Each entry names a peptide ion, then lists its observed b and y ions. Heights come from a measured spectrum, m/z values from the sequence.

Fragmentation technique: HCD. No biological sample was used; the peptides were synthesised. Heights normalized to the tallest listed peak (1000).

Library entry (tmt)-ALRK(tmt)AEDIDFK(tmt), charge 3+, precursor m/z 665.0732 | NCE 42
[1470.868, 40] (b9+)
[1242.757, 100] (b7+)
[1066.562, 70] (y7+)
[995.525, 30] (y6+)
[866.482, 70] (y5+)
[809.472, 50] (b10++)
[751.455, 340] (y4+)
[735.938, 630] (b9++)
[712.414, 30] (y8++)
[678.424, 50] (b8++)
[638.371, 180] (y3+)
[621.882, 1000] (b7++)
[570.393, 150] (b3+)
[564.369, 160] (b6++)
[523.344, 920] (y2+)
[499.847, 30] (b5++)
[414.291, 100] (b2+)
[376.276, 580] (y1+)
[301.207, 280] (b1+)

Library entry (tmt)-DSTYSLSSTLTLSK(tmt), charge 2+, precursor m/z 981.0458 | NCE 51
[983.488, 60] (b7+)
[896.456, 80] (b6+)
[783.372, 360] (b5+)
[696.340, 350] (b4+)
[677.440, 40] (y4+)
[576.392, 70] (y3+)
[533.277, 700] (b3+)
[463.308, 230] (y2+)
[432.229, 630] (b2+)
[376.276, 290] (y1+)
[345.197, 1000] (b1+)

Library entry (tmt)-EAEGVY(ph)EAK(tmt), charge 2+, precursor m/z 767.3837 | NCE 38
[1175.555, 300] (y8+)
[1158.492, 170] (b8+)
[975.475, 590] (y6+)
[958.412, 190] (b6+)
[918.453, 120] (y5+)
[819.385, 310] (y4+)
[715.382, 370] (b5+)
[616.314, 440] (b4+)
[576.355, 190] (y3+)
[559.292, 830] (b3+)
[447.313, 610] (y2+)
[430.250, 460] (b2+)
[376.276, 1000] (y1+)
[359.213, 950] (b1+)

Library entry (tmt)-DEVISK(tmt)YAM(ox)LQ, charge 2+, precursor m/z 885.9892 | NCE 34
[1364.783, 20] (b8+)
[1297.739, 10] (y9+)
[1293.745, 30] (b7+)
[1198.670, 20] (y8+)
[1130.682, 30] (b6+)
[1085.586, 30] (y7+)
[812.955, 120] (b10++)
[773.424, 120] (b5+)
[756.413, 260] (b9++)
[686.392, 310] (b4+)
[682.895, 1000] (b8++)
[647.376, 560] (b7++)
[573.308, 440] (b3+)
[565.845, 390] (b6++)
[474.240, 510] (b2+)
[345.197, 420] (b1+)
[260.160, 20] (y2+)
[147.076, 30] (y1+)

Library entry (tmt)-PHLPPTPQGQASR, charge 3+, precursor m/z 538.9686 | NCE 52
[941.480, 40] (y9+)
[844.427, 20] (y8+)
[743.379, 220] (y7+)
[646.327, 110] (y6+)
[577.366, 200] (b3+)
[518.268, 150] (y5+)
[464.282, 1000] (b2+)
[461.247, 20] (y4+)
[372.193, 20] (y7++)
[333.188, 40] (y3+)
[327.223, 40] (b1+)
[289.187, 40] (b3++)
[262.151, 40] (y2+)
[232.645, 120] (b2++)
[175.119, 190] (y1+)

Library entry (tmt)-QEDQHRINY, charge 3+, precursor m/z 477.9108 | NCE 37
[1074.496, 20] (y8+)
[867.416, 50] (b5+)
[830.427, 30] (y6+)
[730.357, 180] (b4+)
[702.368, 230] (y5+)
[625.826, 90] (b8++)
[602.298, 1000] (b3+)
[568.804, 30] (b7++)
[565.309, 170] (y4+)
[512.262, 220] (b6++)
[487.271, 300] (b2+)
[434.212, 30] (b5++)
[358.229, 330] (b1+)
[351.688, 50] (y5++)
[296.124, 30] (y2+)
[182.081, 120] (y1+)

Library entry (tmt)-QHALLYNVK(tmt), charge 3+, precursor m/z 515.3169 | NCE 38
[865.534, 50] (y5+)
[792.493, 50] (b5+)
[752.450, 180] (y4+)
[679.409, 180] (b4+)
[589.387, 280] (y3+)
[566.325, 320] (b3+)
[535.303, 10] (b7++)
[495.288, 280] (b2+)
[478.282, 10] (b6++)
[475.344, 210] (y2+)
[396.750, 120] (b5++)
[376.276, 410] (y1+)
[358.229, 100] (b1+)
[340.208, 510] (b4++)
[283.666, 1000] (b3++)
[248.147, 550] (b2++)

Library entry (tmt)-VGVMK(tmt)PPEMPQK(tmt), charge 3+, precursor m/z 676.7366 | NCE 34
[1055.576, 571] (y7+)
[973.627, 143] (b5+)
[958.523, 143] (y6+)
[850.486, 286] (y11++)
[732.428, 428] (y4+)
[714.411, 428] (b9++)
[648.891, 714] (b8++)
[616.369, 143] (b4+)
[601.387, 1000] (y3+)
[528.292, 286] (y7++)
[487.317, 857] (b5++)
[485.328, 286] (b3+)
[386.260, 143] (b2+)
[376.276, 286] (y1+)
[329.239, 286] (b1+)

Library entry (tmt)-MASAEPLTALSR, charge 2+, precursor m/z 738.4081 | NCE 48
[1115.605, 40] (y11+)
[1044.568, 30] (y10+)
[957.536, 30] (y9+)
[929.496, 40] (b7+)
[816.412, 60] (b6+)
[757.457, 350] (y7+)
[719.360, 1000] (b5+)
[660.404, 10] (y6+)
[590.317, 460] (b4+)
[547.320, 80] (y5+)
[519.280, 480] (b3+)
[446.272, 110] (y4+)
[432.248, 310] (b2+)
[375.235, 60] (y3+)
[361.211, 510] (b1+)
[262.151, 160] (y2+)
[175.119, 530] (y1+)

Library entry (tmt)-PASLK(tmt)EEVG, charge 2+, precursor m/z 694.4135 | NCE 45
[1061.604, 50] (y8+)
[990.567, 110] (y7+)
[903.535, 110] (y6+)
[790.451, 290] (y5+)
[607.363, 200] (b7++)
[598.376, 390] (b4+)
[542.842, 180] (b6++)
[485.292, 1000] (b3+)
[478.321, 140] (b5++)
[398.260, 600] (b2+)